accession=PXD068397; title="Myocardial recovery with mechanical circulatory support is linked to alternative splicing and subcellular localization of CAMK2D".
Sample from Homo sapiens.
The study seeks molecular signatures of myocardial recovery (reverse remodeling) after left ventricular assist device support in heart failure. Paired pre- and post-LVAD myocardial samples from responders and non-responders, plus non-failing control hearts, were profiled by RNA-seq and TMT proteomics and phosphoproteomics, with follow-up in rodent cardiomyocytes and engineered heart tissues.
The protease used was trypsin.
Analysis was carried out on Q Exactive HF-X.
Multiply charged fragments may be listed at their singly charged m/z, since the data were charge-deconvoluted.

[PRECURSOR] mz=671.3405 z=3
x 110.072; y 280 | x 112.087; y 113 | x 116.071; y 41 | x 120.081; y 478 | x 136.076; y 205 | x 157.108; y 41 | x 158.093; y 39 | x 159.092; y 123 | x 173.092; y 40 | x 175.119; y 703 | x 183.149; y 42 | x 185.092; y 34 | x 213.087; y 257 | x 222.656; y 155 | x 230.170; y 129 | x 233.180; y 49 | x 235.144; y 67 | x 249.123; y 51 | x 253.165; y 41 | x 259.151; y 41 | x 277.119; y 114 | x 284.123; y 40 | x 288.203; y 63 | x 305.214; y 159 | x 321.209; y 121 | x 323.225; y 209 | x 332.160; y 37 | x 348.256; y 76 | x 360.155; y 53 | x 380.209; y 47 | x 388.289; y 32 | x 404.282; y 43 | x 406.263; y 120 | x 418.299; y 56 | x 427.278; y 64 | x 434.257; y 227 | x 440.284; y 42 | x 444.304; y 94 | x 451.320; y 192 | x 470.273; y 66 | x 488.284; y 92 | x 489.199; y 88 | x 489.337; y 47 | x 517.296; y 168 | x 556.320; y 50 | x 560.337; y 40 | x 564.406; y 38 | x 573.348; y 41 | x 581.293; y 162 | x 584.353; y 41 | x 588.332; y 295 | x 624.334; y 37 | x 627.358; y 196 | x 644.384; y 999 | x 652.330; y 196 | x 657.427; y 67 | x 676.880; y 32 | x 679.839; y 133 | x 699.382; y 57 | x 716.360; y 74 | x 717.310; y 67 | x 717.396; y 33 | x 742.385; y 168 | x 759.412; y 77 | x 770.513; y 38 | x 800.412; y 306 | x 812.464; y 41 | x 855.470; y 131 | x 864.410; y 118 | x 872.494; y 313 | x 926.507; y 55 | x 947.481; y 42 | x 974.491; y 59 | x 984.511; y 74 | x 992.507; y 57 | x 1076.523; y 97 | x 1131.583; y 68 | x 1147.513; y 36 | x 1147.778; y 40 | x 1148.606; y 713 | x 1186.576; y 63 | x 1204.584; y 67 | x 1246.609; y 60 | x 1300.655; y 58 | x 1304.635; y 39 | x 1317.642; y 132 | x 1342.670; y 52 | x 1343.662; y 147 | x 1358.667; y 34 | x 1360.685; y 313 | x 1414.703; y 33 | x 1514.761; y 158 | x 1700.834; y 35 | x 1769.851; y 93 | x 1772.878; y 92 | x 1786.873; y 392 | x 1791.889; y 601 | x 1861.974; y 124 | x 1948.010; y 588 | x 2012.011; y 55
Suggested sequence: [+304.2071]-EM[+15.9949]APDFELDAELRR
Reliability: secure, 99%
Lower-ranked matches: none close
Mods: a TMTpro tag on the N-terminus and oxidation on M2 | Bond coverage: 10 of 13 | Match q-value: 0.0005 | Protein match: Titin (TTN, Q8WZ42) | Protein positions: 21698-21711 | Residues the ladder does not order: P4-D5, F6-E7, L12-R13
Explained peaks: 175.12 = y1+, 444.30 = y3+, 222.66 = y3++, 573.35 = y4+, 644.38 = y5+, 759.41 = y6+, 380.21 = y6++, 872.49 = y7+, 1148.61 = y9+, 1360.69 = y11+, 716.36 = y12++, 434.26 = b1+, 581.29 = b2+, 652.33 = b3+, 864.41 = b5+, 157.11 = y1-H2O+, 158.09 = y1-NH3+, 427.28 = y3-NH3+, 556.32 = y4-NH3+, 627.36 = y5-NH3+, 742.39 = y6-NH3+, 855.47 = y7-NH3+, 984.51 = y8-NH3+, 1131.58 = y9-NH3+, 1246.61 = y10-NH3+, 1342.67 = y11-H2O+, 1343.66 = y11-NH3+, 1414.70 = y12-NH3+, 1514.76 = y13-CH4SO+, 517.30 = b2-CH4SO+, 588.33 = b3-CH4SO+, 800.41 = b5-CH4SO+, 947.48 = b6-CH4SO+, 1076.52 = b7-CH4SO+, 1304.64 = b9-CH4SO+, 406.26 = a1+, 624.33 = a3+, 2012.01 = prec+, 185.09 = int(PD-CO), 213.09 = int(PD), 249.12 = int(FE-CO), 277.12 = int(FE), 284.12 = int(APD), 360.16 = int(PDF), 470.27 = int(AELR), 489.20 = int(PDFE), 717.31 = int(PDFELD), 112.09 = R-NH3 immonium, 120.08 = F immonium, 305.21 = tag ion